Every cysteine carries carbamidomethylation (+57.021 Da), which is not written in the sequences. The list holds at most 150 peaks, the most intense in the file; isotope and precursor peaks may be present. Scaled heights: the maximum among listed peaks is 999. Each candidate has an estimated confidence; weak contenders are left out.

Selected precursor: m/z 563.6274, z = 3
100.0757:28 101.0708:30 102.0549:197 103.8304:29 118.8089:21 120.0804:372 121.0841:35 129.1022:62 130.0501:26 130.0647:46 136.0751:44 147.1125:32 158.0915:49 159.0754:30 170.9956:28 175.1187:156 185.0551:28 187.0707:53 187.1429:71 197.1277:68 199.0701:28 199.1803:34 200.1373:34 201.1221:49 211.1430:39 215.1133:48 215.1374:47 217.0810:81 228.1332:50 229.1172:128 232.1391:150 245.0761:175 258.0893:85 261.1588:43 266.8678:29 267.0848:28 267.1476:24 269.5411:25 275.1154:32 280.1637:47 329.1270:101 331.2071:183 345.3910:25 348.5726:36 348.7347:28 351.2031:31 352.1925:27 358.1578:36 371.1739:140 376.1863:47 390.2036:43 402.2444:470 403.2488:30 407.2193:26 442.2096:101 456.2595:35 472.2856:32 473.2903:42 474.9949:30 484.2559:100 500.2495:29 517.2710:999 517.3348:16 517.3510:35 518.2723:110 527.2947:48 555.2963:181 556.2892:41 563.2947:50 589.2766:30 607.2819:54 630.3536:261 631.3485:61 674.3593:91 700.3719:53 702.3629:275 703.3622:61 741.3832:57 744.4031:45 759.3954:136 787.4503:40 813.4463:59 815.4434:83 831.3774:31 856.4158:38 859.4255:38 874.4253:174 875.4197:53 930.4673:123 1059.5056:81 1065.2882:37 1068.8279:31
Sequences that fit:
  APCILFIDEIDAVGR (prob. 0.99)
Precursor error: +0.0 ppm; Backbone bonds with an ion: 12 of 14; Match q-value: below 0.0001; Precursor neutral mass: 1687.860 Da; Stretches of unproven order: A1-C3
Annotated peaks:
102.0549: immonium E
120.0804: immonium F
121.0841: immonium F M+1
158.0915: y1-17
159.0754: DA-28 internal
175.1187: y1
187.0707: DA internal
201.1221: ID-28 internal
215.1133: y2-17
217.0810: DE-28 internal
228.1332: AVG internal
229.1172: ID internal
232.1391: y2
245.0761: DE internal
258.0893: PC internal
261.1588: LF internal
329.1270: b3
331.2071: y3
358.1578: IDE internal
371.1739: PCI internal
376.1863: FID internal
402.2444: y4
403.2488: y4 M+1
442.2096: b4
484.2559: PCIL internal
500.2495: y5-17
517.2710: y5
518.2723: y5 M+1
527.2947: a5
555.2963: b5
630.3536: y6
702.3629: b6
703.3622: b6 M+1
741.3832: y7-18
744.4031: PCILFI internal
759.3954: y7
787.4503: a7
815.4434: b7
856.4158: y8-18
874.4253: y8
930.4673: b8
1059.5056: b9

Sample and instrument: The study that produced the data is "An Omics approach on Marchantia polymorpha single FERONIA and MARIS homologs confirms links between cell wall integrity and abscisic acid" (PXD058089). Source organism: Marchantia polymorpha. Experimental condition: run type: fraction series; material: thallus with rhizoids; pooled conditions: Tak-1, Tak-2, Mpfer-1, Mpmri-1; extract: strong cation exchange fractionation; fraction: SCX fraction 8. Cleavage enzyme: trypsin. Mass spectrometer Q Exactive Plus, fragmentation HCD.